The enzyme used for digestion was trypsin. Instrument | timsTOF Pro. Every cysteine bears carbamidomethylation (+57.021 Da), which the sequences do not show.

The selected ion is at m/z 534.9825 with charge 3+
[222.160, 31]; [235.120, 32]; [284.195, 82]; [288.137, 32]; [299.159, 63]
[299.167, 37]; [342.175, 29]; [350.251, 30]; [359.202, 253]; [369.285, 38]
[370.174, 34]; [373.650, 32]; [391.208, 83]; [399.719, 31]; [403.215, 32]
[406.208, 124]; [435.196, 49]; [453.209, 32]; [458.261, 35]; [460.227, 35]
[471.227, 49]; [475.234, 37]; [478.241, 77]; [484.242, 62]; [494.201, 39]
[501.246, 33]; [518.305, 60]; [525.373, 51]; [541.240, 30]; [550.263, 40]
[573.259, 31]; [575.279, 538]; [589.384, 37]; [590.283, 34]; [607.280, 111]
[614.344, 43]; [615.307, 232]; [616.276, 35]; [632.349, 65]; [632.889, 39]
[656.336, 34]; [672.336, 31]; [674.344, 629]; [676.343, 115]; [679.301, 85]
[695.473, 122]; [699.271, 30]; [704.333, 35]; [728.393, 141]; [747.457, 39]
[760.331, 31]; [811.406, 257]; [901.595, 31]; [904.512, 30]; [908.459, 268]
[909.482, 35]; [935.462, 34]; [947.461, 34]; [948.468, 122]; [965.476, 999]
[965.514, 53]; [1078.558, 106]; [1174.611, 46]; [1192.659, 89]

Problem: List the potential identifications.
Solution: KLVALIGPHVSEPSR 99%

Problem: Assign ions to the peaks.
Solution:
| m/z | ion |
|---|---|
| 235.120 | internal-PH |
| 284.195 | internal-LVA |
| 342.175 | y3-17 |
| 359.202 | y3 |
| 391.208 | internal-GPHV |
| 406.208 | y7(2+) |
| 453.209 | internal-HVSE |
| 471.227 | y4-17 |
| 525.373 | b5 |
| 550.263 | internal-PHVSE |
| 575.279 | y5 |
| 656.336 | y6-18 |
| 674.344 | y6 |
| 695.473 | b7 |
| 811.406 | y7 |
| 908.459 | y8 |
| 947.461 | y9-18 |
| 965.476 | y9 |
| 1078.558 | y10 |
| 1174.611 | y11-17 |